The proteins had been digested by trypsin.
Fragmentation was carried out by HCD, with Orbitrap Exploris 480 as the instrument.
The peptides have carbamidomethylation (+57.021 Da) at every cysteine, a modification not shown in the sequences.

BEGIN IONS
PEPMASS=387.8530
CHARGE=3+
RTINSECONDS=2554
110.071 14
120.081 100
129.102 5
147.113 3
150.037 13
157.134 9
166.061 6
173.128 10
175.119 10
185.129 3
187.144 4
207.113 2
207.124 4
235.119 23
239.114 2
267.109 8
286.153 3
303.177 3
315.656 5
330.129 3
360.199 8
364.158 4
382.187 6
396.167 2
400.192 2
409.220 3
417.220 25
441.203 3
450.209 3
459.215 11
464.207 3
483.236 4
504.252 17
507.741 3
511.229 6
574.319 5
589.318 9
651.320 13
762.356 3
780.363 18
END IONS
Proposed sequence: FPHEFSGGQR (confidence 0.99)
PTMs: none | Formula: C52H72N16O15 | Calculated mass: 1160.5363 Da | Precursor mass error: +0.7 ppm | Backbone bonds with an ion: 9 of 9 | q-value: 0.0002 | Residues the ladder does not order: none
Matched peaks: {"imm(F)": 120.081, "y4": 417.220, "PH internal": 235.119, "y7": 780.363, "y5": 504.252, "imm(H)": 110.071, "y6": 651.320, "y8^2": 459.215, "y1": 175.119, "y3": 360.199, "HE internal": 267.109, "b4": 511.229, "b3": 382.187, "PHE internal": 364.158, "PH-CO internal": 207.124, "a4": 483.236, "y9^2": 507.741, "y7-H2O": 762.356, "y2": 303.177, "y8-H2O^2": 450.209, "y2-NH3": 286.153, "HE-CO internal": 239.114, "y4-NH3": 400.192}